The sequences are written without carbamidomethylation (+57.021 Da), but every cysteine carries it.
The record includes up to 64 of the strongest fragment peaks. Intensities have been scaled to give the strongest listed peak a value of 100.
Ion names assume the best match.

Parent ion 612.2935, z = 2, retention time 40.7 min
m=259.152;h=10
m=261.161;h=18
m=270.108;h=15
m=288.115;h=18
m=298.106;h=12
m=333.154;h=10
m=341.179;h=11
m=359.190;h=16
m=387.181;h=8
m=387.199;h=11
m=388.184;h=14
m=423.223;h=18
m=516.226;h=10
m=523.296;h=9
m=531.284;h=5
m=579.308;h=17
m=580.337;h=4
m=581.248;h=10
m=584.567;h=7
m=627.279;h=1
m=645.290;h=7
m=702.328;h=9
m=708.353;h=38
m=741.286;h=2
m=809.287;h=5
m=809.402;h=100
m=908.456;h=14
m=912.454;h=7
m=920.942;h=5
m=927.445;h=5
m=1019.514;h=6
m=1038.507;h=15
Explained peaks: y3 +FEK (423.223), y5 +GV (579.308), y6 +E (708.353), y7 +T (809.402), y8 +V (908.456), b5 (516.226), y9-H2O (1019.514), b3-H2O (298.106), a3 (288.115)
First choice: EGEVTEGVFEK (confidence 99%)
Mods: none; Monoisotopic mass: 1222.5717 Da; Mass error: +0.6 ppm; Cleavages seen: 5 of 10; Observed mass: 1222.572 Da

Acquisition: Organism(s): Escherichia coli. The proteins had been digested by trypsin. The instrument was timsTOF Pro.